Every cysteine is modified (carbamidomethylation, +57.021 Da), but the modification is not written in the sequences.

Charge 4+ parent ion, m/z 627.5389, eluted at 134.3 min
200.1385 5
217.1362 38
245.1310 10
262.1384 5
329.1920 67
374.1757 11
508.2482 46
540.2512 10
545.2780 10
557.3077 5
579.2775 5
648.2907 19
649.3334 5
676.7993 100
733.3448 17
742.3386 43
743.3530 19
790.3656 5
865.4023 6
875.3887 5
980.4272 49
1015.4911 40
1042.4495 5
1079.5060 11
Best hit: ADKTYYWNLGSEVDTDKQMDK
Confidence: 0.99
Close rivals: none in contention
PTMs: none | Elemental formula: C109H163N27O39S | Precursor error: -2.3 ppm | Intensity explained: 54% | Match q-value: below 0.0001 | Taxon: Pseudomonas putida | Neutral mass: 2506.126 Da | Stretches of unproven order: A1-Y5, S11-E12, T15-D16, K17-M19, D20-K21
Fragment matches:
262.1384 y2
649.3334 y5
865.4023 y7
980.4272 y8
1079.5060 y9
540.2512 y9²⁺
648.2907 y11²⁺
676.7993 y12²⁺
733.3448 y13²⁺
790.3656 y14²⁺
579.2775 b5
742.3386 b6
1042.4495 b8
374.1757 y6-NH3²⁺

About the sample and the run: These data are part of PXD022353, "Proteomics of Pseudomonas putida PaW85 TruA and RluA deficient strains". The sample was taken from Pseudomonas putida KT2440. Sample conditions: strain: PaW85 (KT2440 isogenic); material: whole cells; genotype: rluA deletion; medium: M9 glucose + casamino acids; time: mid-log phase. The digest was prepared with trypsin. The instrument in this experiment was LTQ Orbitrap XL.